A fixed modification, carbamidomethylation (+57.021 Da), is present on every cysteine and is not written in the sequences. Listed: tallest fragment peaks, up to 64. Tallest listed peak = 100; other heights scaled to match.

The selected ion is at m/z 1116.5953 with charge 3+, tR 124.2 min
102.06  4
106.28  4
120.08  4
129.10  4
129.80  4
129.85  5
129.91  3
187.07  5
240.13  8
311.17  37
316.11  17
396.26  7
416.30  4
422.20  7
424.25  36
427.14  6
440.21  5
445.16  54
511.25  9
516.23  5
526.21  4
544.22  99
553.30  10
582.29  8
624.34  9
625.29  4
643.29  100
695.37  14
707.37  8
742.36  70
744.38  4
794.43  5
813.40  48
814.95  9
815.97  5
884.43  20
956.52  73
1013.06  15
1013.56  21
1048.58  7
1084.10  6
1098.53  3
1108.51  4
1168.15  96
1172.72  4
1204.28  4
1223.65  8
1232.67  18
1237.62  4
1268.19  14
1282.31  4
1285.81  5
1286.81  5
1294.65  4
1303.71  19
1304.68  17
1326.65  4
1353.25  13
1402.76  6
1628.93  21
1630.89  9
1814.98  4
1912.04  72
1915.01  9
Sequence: (+42.01)-SGEEVVVAAEPAAAIPGEPMDIMTALQLVLRK
Match confidence: 99%
Chemical formula: C147H247N37O47S2
Calculated monoisotopic mass: 3346.7517 Da
Precursor error: +3.7 ppm
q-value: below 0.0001
Precursor neutral mass: 3346.764 Da
Peak labels: 102.06 a(1) | 129.10 y(1)-H2O | 187.07 b(2) | 240.13 internal PAA | 311.17 internal PAAA | 316.11 b(3) | 416.30 y(3) | 424.25 internal PAAAI | 427.14 b(4)-H2O | 445.16 b(4) | 516.23 a(5) | 526.21 b(5)-H2O | 544.22 b(5) | 643.29 b(6) | 742.36 b(7) | 813.40 b(8) | 884.43 b(9) | 956.52 y(17)(2+) | 1013.06 y(18)(2+) | 1013.56 y(18)(2+) isotope | 1048.58 y(19)(2+) | 1084.10 y(20)(2+) | 1168.15 y(22)(2+) | 1172.72 y(10) | 1232.67 y(23)(2+) | 1268.19 y(24)(2+) | 1285.81 y(11) | 1286.81 y(11) isotope | 1303.71 y(25)(2+) | 1353.25 y(26)(2+) | 1402.76 y(27)(2+) | 1628.93 y(14) | 1814.98 y(16) | 1912.04 y(17)

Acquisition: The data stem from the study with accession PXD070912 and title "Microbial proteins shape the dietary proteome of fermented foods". Sample conditions: material: tempeh; extract: SDS lysate, S-Trap tryptic peptides. Peptides were produced with trypsin as the protease. Spectra were acquired by HCD fragmentation; the instrument was Orbitrap Exploris 480.